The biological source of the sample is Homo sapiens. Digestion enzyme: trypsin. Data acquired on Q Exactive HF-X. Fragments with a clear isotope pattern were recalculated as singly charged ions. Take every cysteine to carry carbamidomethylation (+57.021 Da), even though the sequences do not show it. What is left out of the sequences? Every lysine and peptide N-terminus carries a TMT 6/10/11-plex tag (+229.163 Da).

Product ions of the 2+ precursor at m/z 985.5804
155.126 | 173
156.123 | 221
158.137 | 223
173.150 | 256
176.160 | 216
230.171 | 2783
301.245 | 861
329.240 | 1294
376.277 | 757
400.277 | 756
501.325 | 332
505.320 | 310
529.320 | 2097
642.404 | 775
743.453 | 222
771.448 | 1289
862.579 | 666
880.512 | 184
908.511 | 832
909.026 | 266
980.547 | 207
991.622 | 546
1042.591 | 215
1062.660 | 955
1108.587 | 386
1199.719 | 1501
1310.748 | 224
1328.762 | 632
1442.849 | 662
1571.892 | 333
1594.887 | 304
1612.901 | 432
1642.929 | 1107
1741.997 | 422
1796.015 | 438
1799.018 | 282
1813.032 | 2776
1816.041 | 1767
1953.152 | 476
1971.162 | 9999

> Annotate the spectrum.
[(230.171, "tag ion"), (301.245, "a1"), (329.240, "b1"), (376.277, "y1"), (400.277, "b2"), (501.325, "a3"), (505.320, "y2"), (529.320, "b3"), (642.404, "b4"), (743.453, "a5"), (771.448, "b5"), (862.579, "y3"), (880.512, "a6"), (908.511, "b6"), (991.622, "y4"), (1062.660, "y5"), (1108.587, "b8"), (1199.719, "y6"), (1310.748, "y7-H2O"), (1328.762, "y7"), (1594.887, "b10")]

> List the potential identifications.
* VAEIEHAEKEK (confidence 0.99)

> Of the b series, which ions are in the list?
b1, b2, b3, b4, b5, b6, b8 and b10.